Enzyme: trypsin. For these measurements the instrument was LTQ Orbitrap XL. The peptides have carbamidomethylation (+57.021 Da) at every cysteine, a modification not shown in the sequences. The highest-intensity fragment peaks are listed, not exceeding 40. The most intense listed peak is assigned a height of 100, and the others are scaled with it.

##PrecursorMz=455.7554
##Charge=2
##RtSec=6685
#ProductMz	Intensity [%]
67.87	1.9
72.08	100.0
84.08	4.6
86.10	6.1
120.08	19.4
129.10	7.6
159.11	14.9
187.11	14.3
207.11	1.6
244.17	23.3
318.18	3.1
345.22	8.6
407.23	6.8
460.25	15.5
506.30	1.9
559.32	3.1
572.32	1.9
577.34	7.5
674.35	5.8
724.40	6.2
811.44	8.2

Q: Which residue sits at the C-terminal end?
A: Lysine, symbol K.

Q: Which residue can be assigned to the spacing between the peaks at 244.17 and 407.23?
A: Gap 163.06: tyrosine (Y), residue mass 163.06.

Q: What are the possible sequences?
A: VSFAVYPK
Conf.: 0.99

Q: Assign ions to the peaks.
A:
- imm(V), 72.08
- y(2), 244.17
- imm(F), 120.08
- a(2), 159.11
- b(2), 187.11
- y(7), 811.44
- y(1)-H2O, 129.10
- y(5), 577.34
- y(3), 407.23
- y(6), 724.40
- imm(K-NH3), 84.08
- int. FAV, 318.18
- y(4), 506.30